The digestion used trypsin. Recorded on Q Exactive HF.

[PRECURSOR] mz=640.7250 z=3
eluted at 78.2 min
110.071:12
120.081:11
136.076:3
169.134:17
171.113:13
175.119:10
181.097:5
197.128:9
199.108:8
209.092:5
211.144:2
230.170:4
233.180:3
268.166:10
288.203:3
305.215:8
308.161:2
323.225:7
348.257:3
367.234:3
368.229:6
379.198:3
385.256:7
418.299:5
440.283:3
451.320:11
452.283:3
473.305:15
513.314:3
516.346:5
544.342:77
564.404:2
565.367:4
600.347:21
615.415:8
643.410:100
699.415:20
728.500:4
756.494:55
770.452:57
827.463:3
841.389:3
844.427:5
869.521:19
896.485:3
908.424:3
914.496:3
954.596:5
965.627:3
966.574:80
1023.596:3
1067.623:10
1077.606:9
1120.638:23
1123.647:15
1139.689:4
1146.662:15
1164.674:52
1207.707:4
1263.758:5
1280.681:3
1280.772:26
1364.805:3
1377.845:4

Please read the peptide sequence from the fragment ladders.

The 3+ precursor ion, m/z 640.7250, has neutral mass 1919.153 Da.

y ladder (C-terminus first), start = water + proton (19.018):
y1 175.119: +156.101 = R
y2 288.203: +113.084 = L/I
y3 385.256: +97.053 = P
y4 513.314: +128.058 = Q
y5 600.347: +87.033 = S
y6 699.415: +99.068 = V
y7 770.452: +71.037 = A
y8 869.521: +99.069 = V
y9 966.574: +97.053 = P
y10 1067.623: +101.049 = T
y11 1164.674: +97.051 = P
Last y -> MH+ (whole peptide): 755.49 = a stretch that the mass alone does not identify

b ladder, read from the N-terminal end, beginning with a proton (1.007):
b2 473.305: +472.298 = maybe A + P, after taking off the terminal +304.21; order not shown
b3 544.342: +71.037 = A
b4 643.410: +99.068 = V
b5 756.494: +113.084 = L/I
b7 954.596: +198.102 = maybe P + T; order not shown

So far the sequence reads (472.298 Da)AVLPTPVAVSQPLR, with masses in place of the unread parts. L = Leu or Ile.

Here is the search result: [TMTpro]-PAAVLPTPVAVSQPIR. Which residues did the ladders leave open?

- [TMTpro]-PA: calculated 472.297, observed 472.298
Total: 1919.153 Da calculated, 1919.153 Da from the precursor.

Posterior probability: 99%
Marked peaks:
643.410 b4
966.574 y9
544.342 b3
770.452 y7
756.494 b5
1164.674 y11
600.347 y5
699.415 y6
869.521 y8
169.134 internal-PV-CO
1146.662 y11-H2O
473.305 b2
171.113 internal-AV
1067.623 y10
268.166 internal-PVA
175.119 y1
197.128 internal-PV
615.415 a4
199.108 internal-PT
305.215 cleaved tag
385.256 y3
368.229 y3-NH3
181.097 internal-PT-H2O
954.596 b7
516.346 a3
728.500 a5
288.203 y2
513.314 y4
367.234 internal-PVAV
211.144 internal-LP